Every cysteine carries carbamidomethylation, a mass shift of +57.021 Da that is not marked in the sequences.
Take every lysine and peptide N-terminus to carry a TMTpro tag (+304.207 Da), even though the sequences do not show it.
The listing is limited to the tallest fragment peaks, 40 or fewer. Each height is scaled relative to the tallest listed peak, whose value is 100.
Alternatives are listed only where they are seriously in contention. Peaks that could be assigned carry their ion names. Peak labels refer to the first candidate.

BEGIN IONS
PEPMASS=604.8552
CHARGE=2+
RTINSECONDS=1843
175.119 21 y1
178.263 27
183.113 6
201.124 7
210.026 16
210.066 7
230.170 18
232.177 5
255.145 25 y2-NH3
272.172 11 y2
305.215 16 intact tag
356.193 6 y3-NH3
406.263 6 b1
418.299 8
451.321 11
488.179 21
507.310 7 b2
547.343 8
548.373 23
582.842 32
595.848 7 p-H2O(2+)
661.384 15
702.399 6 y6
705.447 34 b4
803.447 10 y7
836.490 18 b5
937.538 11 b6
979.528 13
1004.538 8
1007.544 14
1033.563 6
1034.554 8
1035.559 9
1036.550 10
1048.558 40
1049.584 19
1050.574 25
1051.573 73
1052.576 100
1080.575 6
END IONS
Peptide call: TTVVMTPR - confident, 99%
Modified residues: only the fixed ones
Elemental formula: C46[13C]7H94N12[15N]2O15S
Theoretical neutral mass: 1207.6919 Da
Explained intensity: 25%
From protein: Prothrombin (F2, P19221)
Species: Mus musculus
Neutral mass: 1207.696 Da
Order taken from the database: none

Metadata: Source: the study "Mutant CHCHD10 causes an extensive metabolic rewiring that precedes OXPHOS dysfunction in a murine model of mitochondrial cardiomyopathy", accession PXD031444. Sample origin: Mus musculus. Experimental condition: material: heart. Proteins were proteolysed with trypsin. Instrument: Orbitrap Fusion Lumos, HCD.